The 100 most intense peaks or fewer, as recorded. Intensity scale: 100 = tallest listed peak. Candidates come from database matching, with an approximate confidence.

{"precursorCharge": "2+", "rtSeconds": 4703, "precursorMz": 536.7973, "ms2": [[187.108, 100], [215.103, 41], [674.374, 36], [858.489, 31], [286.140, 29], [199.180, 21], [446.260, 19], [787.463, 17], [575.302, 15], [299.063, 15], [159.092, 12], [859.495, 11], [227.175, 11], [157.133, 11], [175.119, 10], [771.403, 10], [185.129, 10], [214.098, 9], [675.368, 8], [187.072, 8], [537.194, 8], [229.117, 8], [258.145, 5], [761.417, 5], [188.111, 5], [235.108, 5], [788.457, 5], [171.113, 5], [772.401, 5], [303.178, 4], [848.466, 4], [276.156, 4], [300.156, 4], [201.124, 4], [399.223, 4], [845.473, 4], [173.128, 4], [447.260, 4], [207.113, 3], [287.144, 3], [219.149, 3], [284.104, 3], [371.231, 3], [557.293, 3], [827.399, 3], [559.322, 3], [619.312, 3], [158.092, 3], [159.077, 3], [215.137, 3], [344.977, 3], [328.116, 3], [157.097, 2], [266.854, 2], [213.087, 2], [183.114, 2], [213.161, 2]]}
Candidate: DVALVEGLEK [0.99]
PTMs: none
Calculated mass: 1071.5812 Da
Precursor mass error: -1.1 ppm
Intensity explained: 68%
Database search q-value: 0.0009
Protein match: Uncharacterized protein (THAPSDRAFT_3817, B8BYV5)
Neutral mass: 1071.580 Da
Peak assignments: 157.13 (int. AL-CO), 159.08 (int. EG-CO), 171.11 (int. VA), 185.13 (int. AL), 187.07 (int. EG), 187.11 (a2), 188.11 (a2 13C), 201.12 (int. VE-CO), 213.16 (int. LV), 215.10 (b2), 229.12 (int. VE), 258.15 (a3), 276.16 (y2), 286.14 (b3), 287.14 (b3 13C), 300.16 (int. EGL), 371.23 (y3-H2O), 399.22 (b4), 446.26 (y4), 447.26 (y4 13C), 557.29 (y5-H2O), 575.30 (y5), 674.37 (y6), 787.46 (y7), 858.49 (y8), 859.50 (y8 13C)

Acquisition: Sample details: organism: Thalassiosira pseudonana; strain: CCMP1335; material: whole cells; treatment: cobalt added (no zinc); time: log phase; medium: EDTA-buffered trace metal seawater medium. The digestion used trypsin. The mass spectrometer was Q Exactive.